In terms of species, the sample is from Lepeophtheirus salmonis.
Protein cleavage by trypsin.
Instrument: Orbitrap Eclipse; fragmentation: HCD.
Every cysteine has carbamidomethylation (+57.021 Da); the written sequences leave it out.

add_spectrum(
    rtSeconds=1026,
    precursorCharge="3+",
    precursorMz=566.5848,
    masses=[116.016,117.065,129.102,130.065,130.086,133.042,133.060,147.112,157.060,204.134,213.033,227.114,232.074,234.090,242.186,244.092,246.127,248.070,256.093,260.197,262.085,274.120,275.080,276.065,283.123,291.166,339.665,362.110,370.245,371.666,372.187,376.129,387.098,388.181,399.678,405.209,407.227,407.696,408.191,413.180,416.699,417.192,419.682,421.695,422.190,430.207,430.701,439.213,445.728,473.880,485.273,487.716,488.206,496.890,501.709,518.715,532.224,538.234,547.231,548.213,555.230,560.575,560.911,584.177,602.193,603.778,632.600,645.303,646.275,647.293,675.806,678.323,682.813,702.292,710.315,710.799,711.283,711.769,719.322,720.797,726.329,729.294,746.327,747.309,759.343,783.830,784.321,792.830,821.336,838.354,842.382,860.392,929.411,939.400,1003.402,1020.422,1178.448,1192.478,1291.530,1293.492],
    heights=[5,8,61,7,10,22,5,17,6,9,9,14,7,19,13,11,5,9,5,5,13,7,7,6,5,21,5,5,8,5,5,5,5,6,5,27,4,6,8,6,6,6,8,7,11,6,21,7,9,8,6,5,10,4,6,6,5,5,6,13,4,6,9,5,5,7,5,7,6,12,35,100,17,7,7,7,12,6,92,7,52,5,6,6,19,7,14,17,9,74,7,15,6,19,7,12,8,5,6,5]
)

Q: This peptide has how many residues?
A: 14 residues.

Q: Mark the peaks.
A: 147.112 (y1 +K), 204.134 (y2 +G), 291.166 (y3 +S), 405.209 (y4 +N), 283.123 (y5^2 +C), 678.323 (y6 +I), 339.665 (y6^2), 838.354 (y7 +C), 419.682 (y7^2), 939.400 (y8 +T), 792.830 (y13^2), 242.186 (b2 +IK), 370.245 (b3 +Q), 485.273 (b4 +D), 645.303 (b5 +C), 759.343 (b6 +N), 860.392 (b7 +T), 430.701 (b7^2), 1020.422 (b8 +C), 129.102 (y1-H2O), 130.086 (y1-NH3), 388.181 (y4-NH3), 547.231 (y5-H2O), 548.213 (y5-NH3), 274.120 (y5-H2O^2), 518.715 (y9-NH3^2), 783.830 (y13-H2O^2), 784.321 (y13-NH3^2), 371.666 (b6-NH3^2), 842.382 (b7-H2O), 421.695 (b7-H2O^2), 422.190 (b7-NH3^2), 1003.402 (b8-NH3), 501.709 (b8-H2O^2), 560.911 (precursor-NH3^3), 234.090 (internal TC-CO), 244.092 (internal QD), 248.070 (internal DC-CO), 262.085 (internal TC), 275.080 (internal CN), 276.065 (internal DC), 362.110 (internal CNS), 372.187 (internal KQD), 376.129 (internal CNT), 133.042 (imm C(cam))

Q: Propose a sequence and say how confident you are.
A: {"IKQDCNTCICNSGK": "very strong, 99%"}

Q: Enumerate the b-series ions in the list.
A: b2, b3, b4, b5, b6, b7 and b8.

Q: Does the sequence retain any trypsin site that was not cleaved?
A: 1, namely after K2.